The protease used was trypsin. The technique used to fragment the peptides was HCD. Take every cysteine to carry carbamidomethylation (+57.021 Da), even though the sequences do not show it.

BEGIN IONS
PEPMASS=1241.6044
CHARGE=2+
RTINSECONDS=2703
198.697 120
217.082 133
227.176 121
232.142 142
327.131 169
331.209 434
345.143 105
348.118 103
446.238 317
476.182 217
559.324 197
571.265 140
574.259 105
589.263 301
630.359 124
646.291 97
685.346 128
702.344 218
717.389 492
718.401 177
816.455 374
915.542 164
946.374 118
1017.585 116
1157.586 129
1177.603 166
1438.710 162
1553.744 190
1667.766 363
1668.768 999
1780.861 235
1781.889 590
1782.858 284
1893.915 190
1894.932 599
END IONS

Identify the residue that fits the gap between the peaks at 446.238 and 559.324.
Measured gap 113.086 versus residue mass 113.084: a match to leucine or isoleucine (L/I).

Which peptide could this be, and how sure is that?
GASEMILIDDNFCTVVSAIDVGR [99%]

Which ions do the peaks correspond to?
{"y7": 717.389, "y3": 331.209, "y8": 816.455, "y15": 1667.766, "y4": 446.238, "b6": 589.263, "y16": 1780.861, "b7": 702.344, "b5": 476.182, "y5": 559.324, "y17": 1893.915, "b4-H2O": 327.131, "y9": 915.542, "y2": 232.142, "b6-H2O": 571.265, "internal SE": 217.082, "y6": 630.359, "internal IL": 227.176, "b4": 345.143}

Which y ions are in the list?
y2, y3, y4, y5, y6, y7, y8, y9, y15, y16 and y17.

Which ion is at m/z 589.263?
The signal at m/z 589.263 is annotated b6: the first 6 residues (GASEMI), charge 1+.